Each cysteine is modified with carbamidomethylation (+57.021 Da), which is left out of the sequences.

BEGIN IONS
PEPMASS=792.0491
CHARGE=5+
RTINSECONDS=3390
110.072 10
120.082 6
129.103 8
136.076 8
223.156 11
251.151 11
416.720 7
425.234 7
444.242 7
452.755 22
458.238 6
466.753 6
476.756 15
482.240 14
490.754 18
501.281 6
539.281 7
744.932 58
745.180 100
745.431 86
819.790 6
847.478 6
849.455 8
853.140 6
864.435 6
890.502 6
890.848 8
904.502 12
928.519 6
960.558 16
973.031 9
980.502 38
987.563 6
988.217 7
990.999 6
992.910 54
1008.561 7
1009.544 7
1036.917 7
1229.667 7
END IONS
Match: HIENKNLMPPLLVVQTLAHNSTATLSVIRDYLVQK, good, 90%
Molecular formula: C177H295N49O51S | Calculated mass: 3955.1717 Da | Precursor error: +9.4 ppm | Share of listed intensity explained: 62% | Bonds covered: 9 of 34 | Observed mass: 3955.209 Da
Assigned peaks: immonium H 110.072, y1-H2O 129.103, immonium Y 136.076, a2 223.156, b2 251.151, b7-NH3 2+ 416.720, b7 2+ 425.234, b8-NH3 2+ 482.240, b8 2+ 490.754, b9 2+ 539.281, y13-NH3 2+ 744.932, y13-NH3 2+ 13C 745.431, y22 3+ 819.790, y15 2+ 847.478, b7 849.455, y24 3+ 890.502, y16 2+ 904.502, y26 3+ 960.558, y17 2+ 973.031, b8 980.502, y27 3+ 992.910

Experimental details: The sample analysed here came from Homo sapiens. Digestion protease: trypsin. Frag. method: HCD.